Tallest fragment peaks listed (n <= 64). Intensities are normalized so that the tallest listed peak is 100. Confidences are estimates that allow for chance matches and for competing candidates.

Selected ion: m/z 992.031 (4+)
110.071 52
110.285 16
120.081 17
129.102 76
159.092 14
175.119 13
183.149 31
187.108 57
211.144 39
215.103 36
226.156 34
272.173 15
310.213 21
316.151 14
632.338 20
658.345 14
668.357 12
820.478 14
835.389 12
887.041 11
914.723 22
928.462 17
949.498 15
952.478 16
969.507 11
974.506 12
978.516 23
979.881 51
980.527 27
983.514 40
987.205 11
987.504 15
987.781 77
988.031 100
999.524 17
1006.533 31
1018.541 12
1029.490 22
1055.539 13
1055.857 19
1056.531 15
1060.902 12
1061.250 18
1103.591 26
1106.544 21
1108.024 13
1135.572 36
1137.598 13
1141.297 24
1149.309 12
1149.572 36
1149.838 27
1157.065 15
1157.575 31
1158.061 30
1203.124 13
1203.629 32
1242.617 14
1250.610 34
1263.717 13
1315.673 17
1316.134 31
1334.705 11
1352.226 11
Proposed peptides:
1) ETADKLQQDPLTLPVRDQLQDLLAKEGEFNASLLR	good
Mods: none
Elemental formula: C173H286N48O58
Monoisotopic mass: 3964.0906 Da
Bond coverage: 10 of 34
Measured neutral mass: 3964.095 Da
Order not fixed by the main ion series: E1-L6, Q7-D9, P10-D21, F29-L34
Labelled peaks: 120.081 imm(F), 175.119 y1, 632.338 y11++, 658.345 b6, 820.478 y7, 949.498 y8, 952.478 b17-NH3++, 987.205 b26+++, 987.781 prec-NH3++++, 988.031 prec-NH3++++ isotope, 1006.533 y9, 1029.490 b9, 1135.572 y10, 1203.124 b21++, 1203.629 b21++ isotope, 1334.705 y12

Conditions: The biological source of the sample is Akkermansia muciniphila ATCC BAA-835. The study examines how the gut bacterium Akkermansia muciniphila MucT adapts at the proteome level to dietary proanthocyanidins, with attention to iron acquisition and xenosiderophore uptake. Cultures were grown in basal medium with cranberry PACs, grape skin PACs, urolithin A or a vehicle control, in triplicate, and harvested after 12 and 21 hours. The sample: strain: MucT (ATCC BAA-835); material: cells; medium: basal medium; treatment: vehicle control; time: 21 h. The digestion used trypsin. Mass spectrometer: Orbitrap Exploris 480. Fragmentation method: HCD.